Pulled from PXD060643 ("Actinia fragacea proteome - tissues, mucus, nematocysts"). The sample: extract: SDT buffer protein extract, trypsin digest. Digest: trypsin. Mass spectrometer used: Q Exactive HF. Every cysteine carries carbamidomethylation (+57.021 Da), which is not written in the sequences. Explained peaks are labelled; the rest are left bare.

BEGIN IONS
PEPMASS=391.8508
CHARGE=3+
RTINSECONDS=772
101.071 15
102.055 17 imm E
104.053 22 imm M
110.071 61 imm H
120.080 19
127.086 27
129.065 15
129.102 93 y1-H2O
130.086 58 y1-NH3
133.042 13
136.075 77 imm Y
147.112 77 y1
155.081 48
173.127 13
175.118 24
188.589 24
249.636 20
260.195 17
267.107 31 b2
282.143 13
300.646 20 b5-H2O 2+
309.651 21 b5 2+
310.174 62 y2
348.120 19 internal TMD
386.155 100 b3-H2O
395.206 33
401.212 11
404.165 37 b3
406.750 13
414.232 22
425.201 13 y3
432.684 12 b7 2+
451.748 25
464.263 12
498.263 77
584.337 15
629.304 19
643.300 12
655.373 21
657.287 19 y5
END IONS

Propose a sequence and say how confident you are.
1. HEHITMDYK: 99%

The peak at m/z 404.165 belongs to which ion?
The ion at m/z 404.165 is b3, corresponding to the first 3 residues (HEH), charge 1+.